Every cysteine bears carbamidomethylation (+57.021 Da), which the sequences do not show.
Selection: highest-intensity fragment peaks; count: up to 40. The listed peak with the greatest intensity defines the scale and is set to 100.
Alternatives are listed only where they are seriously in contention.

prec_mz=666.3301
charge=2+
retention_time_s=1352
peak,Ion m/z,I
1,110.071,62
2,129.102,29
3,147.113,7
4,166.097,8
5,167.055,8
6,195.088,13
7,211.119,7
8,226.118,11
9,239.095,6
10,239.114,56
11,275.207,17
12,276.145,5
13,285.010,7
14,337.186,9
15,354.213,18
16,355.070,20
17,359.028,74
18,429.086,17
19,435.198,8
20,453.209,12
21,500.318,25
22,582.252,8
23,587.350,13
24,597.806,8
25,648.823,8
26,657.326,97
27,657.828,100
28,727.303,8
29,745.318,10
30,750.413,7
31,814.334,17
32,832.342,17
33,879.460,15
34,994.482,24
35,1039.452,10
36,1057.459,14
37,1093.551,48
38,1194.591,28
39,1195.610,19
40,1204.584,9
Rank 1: HTVDEYSPQKK (confidence 99%)
Modifications: none; Elemental formula: C58H90N16O20; Precursor error: -4.6 ppm; From protein: Rap guanine nucleotide exchange factor 5 (RAPGEF5, Q92565); Protein's organism: Homo sapiens; Precursor neutral mass: 1330.646 Da; Residues whose order the peaks leave open: P8-Q9
Marked peaks: 147.113 (y1), 275.207 (y2), 500.318 (y4), 587.350 (y5), 750.413 (y6), 879.460 (y7), 994.482 (y8), 1093.551 (y9), 1194.591 (y10), 597.806 (y10^2), 239.114 (b2), 453.209 (b4), 582.252 (b5), 745.318 (b6), 832.342 (b7), 1057.459 (b9), 129.102 (y1-18), 435.198 (b4-18), 727.303 (b6-18), 814.334 (b7-18), 1039.452 (b9-18), 211.119 (a2), 657.326 (parent-18^2), 226.118 (int(PQ)), 354.213 (int(PQK)), 110.071 (imm H), 657.828 (parent-18^2 13C)

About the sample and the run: The biological source of the sample is Homo sapiens. Cleaved with trypsin. MS2 fragmentation method: HCD.